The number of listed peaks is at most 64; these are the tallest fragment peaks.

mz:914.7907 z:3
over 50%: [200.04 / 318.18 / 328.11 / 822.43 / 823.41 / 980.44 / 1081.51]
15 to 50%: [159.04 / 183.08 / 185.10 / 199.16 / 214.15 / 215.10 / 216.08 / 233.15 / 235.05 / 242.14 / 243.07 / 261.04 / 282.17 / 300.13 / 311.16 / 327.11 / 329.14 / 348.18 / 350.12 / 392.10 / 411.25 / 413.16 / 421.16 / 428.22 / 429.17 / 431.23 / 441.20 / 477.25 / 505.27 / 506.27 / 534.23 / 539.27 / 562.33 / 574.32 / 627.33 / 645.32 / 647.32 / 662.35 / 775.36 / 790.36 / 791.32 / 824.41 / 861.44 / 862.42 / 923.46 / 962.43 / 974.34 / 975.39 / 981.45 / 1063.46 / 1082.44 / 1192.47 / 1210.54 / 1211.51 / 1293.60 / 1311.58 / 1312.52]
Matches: {"AQQLWYAIIESQTETGTPYMLYK[Label:13C(6)15N(2)]": 0.99}
Formula: C120[13C]6H188N26[15N]2O38S
Error: +0.0 ppm
Intensity explained: 65%
Bonds covered: 16 of 22
Protein match: Ribonucleoside-diphosphate reductase large subunit (RRM1, P23921)
Species: Homo sapiens
Observed mass: 2741.350 Da
Residues the ladder does not order: A1-Q2, I9-Q12, P18-Y19, Y22-K23
Peaks accounted for:
- y6, 822.43
- b3, 328.11
- y9, 1081.51
- y6 M+1, 823.41
- b2, 200.04
- y8, 980.44
- y2, 318.18
- y11, 1311.58
- b4, 441.20
- y10, 1210.54
- y3, 431.23
- b7, 861.44
- b8, 974.34
- y8 M+1, 981.45
- y9 M+1, 1082.44
- b5, 627.33
- y4, 562.33
- y7, 923.46
- immonium W, 159.04
- a3 or y2-H2O, 300.13
- y10 M+1, 1211.51
- y11 M+1, 1312.52
- b8 M+1, 975.39
- b7 M+1, 862.42
- y3++, 216.08
- y9-H2O, 1063.46
- b2-NH3, 183.08
- b6, 790.36
- b3-NH3, 311.16
- y11-H2O, 1293.60
- y10-H2O, 1192.47
- y11-H2O++, 647.32
- a4 or y3-H2O, 413.16
- y8-H2O, 962.43

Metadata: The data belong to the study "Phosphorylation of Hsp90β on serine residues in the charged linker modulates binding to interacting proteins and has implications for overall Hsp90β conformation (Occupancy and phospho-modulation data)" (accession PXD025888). In terms of species, the sample is from Homo sapiens. The instrument used was Orbitrap Fusion. Low-resolution MS/MS; allow 0.5 m/z on fragment masses.